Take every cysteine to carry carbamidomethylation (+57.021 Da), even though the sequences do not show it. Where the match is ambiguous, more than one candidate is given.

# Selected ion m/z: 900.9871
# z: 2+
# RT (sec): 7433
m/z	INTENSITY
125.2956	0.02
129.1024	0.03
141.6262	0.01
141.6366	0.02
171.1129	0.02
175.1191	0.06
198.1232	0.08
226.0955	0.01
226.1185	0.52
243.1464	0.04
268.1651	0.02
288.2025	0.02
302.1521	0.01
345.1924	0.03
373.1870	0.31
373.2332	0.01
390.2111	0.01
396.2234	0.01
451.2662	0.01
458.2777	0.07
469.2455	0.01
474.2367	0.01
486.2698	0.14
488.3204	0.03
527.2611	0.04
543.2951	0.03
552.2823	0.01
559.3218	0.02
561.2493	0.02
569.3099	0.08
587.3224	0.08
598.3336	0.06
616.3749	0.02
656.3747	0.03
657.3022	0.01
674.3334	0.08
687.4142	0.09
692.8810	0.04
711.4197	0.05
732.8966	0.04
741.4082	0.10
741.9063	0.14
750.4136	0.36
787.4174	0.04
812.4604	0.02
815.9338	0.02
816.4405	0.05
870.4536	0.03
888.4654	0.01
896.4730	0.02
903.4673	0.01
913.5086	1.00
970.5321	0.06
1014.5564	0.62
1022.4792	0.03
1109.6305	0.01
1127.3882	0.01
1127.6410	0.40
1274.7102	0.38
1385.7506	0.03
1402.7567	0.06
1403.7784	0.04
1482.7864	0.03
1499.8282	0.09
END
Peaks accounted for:
* 171.1129 = b2
* 175.1191 = y1
* 198.1232 = internal-PQ-CO
* 226.1185 = internal-PQ
* 288.2025 = y2
* 302.1521 = b3
* 373.1870 = internal-PQF
* 486.2698 = internal-PQFL
* 488.3204 = y4
* 527.2611 = b5
* 587.3224 = internal-PQFLT
* 616.3749 = y5
* 657.3022 = b6-NH3
* 674.3334 = b6
* 687.4142 = y6
* 692.8810 = y12-H2O(2+)
* 741.4082 = y13-H2O(2+)
* 741.9063 = y13-NH3(2+)
* 750.4136 = y13(2+)
* 787.4174 = b7
* 815.9338 = y14(2+)
* 870.4536 = b8-H2O
* 888.4654 = b8
* 913.5086 = y8
* 1014.5564 = y9
* 1109.6305 = y10-H2O
* 1127.6410 = y10
* 1274.7102 = y11
* 1385.7506 = y12-NH3
* 1402.7567 = y12
* 1482.7864 = y13-NH3
* 1499.8282 = y13
Putative peptide: LGMPQFLTPEAQSLLR (confidence 0.99)
PTMs: none; Molecular formula: C81H133N21O23S; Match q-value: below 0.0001; Organism: Nematostella vectensis; Order taken from the database: L1-G2, P9-E10, S13-L14

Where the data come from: The origin of the sample is Nematostella vectensis. Proteins were proteolysed with trypsin. Instrument: Q Exactive; fragmentation: HCD.